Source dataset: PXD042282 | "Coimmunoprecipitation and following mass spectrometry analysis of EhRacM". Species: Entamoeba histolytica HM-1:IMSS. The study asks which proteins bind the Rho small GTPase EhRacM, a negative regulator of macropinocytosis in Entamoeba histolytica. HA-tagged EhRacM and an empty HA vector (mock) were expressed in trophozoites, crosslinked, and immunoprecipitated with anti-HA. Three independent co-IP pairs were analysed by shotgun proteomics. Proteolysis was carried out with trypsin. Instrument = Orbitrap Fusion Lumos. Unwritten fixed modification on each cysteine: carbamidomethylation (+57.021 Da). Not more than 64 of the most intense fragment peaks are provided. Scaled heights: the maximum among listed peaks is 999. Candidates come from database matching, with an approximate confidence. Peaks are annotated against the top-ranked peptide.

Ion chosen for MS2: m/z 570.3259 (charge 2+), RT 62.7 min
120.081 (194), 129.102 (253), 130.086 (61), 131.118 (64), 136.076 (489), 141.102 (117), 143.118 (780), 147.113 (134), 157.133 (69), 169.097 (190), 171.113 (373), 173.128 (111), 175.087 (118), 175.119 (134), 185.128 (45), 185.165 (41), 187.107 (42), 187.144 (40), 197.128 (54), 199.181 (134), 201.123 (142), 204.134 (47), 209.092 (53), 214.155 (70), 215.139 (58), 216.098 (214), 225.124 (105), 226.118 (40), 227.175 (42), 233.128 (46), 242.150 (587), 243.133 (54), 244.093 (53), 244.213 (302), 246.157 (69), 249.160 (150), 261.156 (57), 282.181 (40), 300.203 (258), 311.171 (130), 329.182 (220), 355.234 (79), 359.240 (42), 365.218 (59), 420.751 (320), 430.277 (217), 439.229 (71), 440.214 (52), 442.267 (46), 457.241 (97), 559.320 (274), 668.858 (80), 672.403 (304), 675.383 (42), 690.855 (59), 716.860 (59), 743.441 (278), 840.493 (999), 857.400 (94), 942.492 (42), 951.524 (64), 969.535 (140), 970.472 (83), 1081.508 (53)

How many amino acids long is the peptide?
The peptide is 11 residues long.

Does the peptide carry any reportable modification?
No modification to report.

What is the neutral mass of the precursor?
From (m/z − 1.00728) × 2 we get 1138.637 Da.

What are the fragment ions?
175.119 -> y1 +R, 246.157 -> y2 +A, 359.240 -> y3 +I, 430.277 -> y4 +A, 559.320 -> y5 +E, 672.403 -> y6 +L, 743.441 -> y7 +A, 840.493 -> y8 +P, 420.751 -> y8++, 969.535 -> y9 +E, 171.113 -> b2 +GI, 951.524 -> y9-H2O, 143.118 -> a2, 141.102 -> PA-CO internal, 157.133 -> AL-CO internal, 169.097 -> PA internal, 185.128 -> AL internal, 215.139 -> IE-CO internal, 225.124 -> IE-H2O internal, 243.133 -> IE internal, 282.181 -> PAL internal

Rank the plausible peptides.
GIEPALEAIAR
Est. probability: 99%
Other possibilities: none